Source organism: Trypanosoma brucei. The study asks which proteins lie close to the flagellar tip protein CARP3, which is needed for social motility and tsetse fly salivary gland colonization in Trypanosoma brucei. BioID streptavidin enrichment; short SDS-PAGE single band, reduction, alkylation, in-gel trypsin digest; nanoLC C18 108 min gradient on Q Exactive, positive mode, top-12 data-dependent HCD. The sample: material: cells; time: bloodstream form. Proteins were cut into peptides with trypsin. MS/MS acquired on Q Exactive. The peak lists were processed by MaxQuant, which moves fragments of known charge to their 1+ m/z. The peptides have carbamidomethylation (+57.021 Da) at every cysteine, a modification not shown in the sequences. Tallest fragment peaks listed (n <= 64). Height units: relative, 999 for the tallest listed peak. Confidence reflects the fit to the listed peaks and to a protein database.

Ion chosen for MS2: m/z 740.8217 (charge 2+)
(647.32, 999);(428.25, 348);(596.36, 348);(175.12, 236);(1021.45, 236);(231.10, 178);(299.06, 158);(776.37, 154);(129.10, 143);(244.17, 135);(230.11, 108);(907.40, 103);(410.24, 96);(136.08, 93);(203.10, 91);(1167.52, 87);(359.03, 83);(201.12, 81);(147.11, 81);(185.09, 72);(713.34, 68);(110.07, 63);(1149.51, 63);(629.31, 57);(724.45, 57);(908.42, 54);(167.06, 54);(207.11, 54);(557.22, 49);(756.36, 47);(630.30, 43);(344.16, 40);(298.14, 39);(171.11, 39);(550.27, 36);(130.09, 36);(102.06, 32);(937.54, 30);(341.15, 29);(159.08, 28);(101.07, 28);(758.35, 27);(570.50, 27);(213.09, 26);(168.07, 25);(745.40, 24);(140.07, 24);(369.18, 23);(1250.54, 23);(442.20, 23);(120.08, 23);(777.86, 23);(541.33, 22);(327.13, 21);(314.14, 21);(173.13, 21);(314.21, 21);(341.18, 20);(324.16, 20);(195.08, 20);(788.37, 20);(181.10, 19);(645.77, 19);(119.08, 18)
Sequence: TETQNMEPPYDR, almost certain
Modifications: none | Molecular formula: C61H93N17O24S | Theoretical neutral mass: 1479.6300 Da | Bonds covered: 8 of 11 | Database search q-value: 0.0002 | Residues whose order the peaks leave open: T1-E2, P9-D11
Fragment assignments: y1 = 175.12, y4 = 550.27, y5 = 647.32, y6 = 776.37, y7 = 907.40, y8 = 1021.45, y9 = 1149.51, y10 = 1250.54, b2 = 231.10, y5-H2O = 629.31, y5-NH3 = 630.30, y6-H2O = 758.35, b2-H2O = 213.09, b3-H2O = 314.14, b4-H2O = 442.20, b5-NH3 = 557.22, a2 = 203.10, TQ internal = 230.11, TQN internal = 344.16, immonium Q = 101.07, immonium E = 102.06, immonium Y = 136.08